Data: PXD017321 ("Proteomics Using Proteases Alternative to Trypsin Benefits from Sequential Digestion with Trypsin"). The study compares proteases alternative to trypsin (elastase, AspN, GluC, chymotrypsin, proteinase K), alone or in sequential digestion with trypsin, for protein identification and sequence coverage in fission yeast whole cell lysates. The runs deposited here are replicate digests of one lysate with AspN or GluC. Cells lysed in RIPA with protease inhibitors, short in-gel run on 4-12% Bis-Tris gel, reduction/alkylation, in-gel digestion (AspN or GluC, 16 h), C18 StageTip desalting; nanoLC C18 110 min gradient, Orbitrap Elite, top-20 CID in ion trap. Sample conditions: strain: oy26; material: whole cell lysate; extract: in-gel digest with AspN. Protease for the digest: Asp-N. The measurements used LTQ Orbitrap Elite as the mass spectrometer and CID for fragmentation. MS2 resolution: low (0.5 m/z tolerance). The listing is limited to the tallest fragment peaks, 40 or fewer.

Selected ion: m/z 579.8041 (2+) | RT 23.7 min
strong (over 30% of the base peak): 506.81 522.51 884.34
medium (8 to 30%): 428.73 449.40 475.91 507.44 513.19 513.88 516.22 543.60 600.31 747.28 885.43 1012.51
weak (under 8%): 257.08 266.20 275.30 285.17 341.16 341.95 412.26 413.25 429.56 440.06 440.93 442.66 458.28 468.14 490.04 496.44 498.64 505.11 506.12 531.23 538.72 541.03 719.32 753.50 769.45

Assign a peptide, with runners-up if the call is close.
1. DQAREFHKK, probability 99%

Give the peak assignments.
{"257.08": "y2-H2O+", "275.30": "y2+", "412.26": "y3+", "449.40": "y7-H2O++", "458.28": "y7++", "506.81": "b8++", "513.19": "y8-H2O++", "522.51": "y8++", "600.31": "b5+", "719.32": "a6+", "747.28": "b6+", "884.34": "b7+", "885.43": "b7+ iso1", "1012.51": "b8+"}